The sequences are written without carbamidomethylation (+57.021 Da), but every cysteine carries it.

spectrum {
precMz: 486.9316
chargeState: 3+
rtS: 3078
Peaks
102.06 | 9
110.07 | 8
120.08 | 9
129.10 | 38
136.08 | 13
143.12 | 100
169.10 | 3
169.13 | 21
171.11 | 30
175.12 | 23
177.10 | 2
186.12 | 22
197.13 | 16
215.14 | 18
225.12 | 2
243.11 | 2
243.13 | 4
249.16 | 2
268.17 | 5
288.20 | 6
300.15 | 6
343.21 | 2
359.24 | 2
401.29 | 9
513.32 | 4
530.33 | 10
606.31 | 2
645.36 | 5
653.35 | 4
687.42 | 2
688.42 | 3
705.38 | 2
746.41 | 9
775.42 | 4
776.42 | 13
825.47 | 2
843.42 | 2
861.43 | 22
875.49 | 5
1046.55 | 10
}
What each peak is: 102.06 imm(E), 143.12 a2, 171.11 b2, 175.12 y1, 186.12 internal-GK, 215.14 internal-LE-CO, 225.12 internal-LE-H2O, 243.13 internal-LE, 288.20 y2, 300.15 b3, 401.29 y3, 530.33 y4, 645.36 y5, 746.41 y6, 843.42 y7-H2O, 861.43 y7, 1046.55 y9
Sequence: GLEIGKDTDELIR
Estimated confidence: 99%
Modified residues: none; Calculated monoisotopic mass: 1457.7726 Da; Precursor mass error: +0.3 ppm; Matched intensity: 64%; Cleavages seen: 10 of 12; Measured neutral mass: 1457.773 Da; Residues the ladder does not order: G1-L2, G5-K6

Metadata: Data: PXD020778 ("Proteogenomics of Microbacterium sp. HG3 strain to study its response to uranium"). The sample material stems from Microbacterium sp. Conditions of this sample: strain: HG3. Digestion enzyme: trypsin. Instrument used: Q Exactive HF.